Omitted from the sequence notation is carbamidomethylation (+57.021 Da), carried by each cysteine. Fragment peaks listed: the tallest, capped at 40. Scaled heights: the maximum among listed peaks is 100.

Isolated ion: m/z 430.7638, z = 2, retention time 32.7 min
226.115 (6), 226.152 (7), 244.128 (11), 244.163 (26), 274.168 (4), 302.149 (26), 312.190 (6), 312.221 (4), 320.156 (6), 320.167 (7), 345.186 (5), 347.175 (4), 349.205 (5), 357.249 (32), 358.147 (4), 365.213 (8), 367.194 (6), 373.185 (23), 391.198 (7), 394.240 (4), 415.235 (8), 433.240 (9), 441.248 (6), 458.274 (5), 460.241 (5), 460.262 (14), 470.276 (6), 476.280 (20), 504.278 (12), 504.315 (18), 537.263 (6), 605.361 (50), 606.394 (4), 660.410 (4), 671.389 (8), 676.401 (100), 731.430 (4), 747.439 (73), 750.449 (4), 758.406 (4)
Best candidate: LAATFLPK (prob. 99%)
Precursor error: -4.3 ppm
Explained intensity: 70%
Bond coverage: 6 of 7
From protein: diguanylate cyclase (dgcB, A0A0H3CAN8)
Residues: 72-79
Species: Caulobacter vibrioides
Precursor neutral mass: 859.513 Da
Cleavage: one end was not made by the enzyme
Marked peaks: {"226.115": "internal-AAT-18", "226.152": "y2-18", "244.128": "internal-AAT", "244.163": "y2", "302.149": "internal-ATF-18", "320.156": "internal-ATF", "357.249": "y3", "365.213": "y7-18^2+", "391.198": "internal-AATF", "433.240": "internal-ATFL", "504.278": "b5", "504.315": "y4", "605.361": "y5", "676.401": "y6", "747.439": "y7"}

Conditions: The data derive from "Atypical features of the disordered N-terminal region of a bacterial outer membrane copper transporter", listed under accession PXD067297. The sample was obtained from Caulobacter vibrioides NA1000. Recorded for this sample: strain: NA1000; medium: PYE. Enzyme used for proteolysis: trypsin. MS instrument: timsTOF Pro.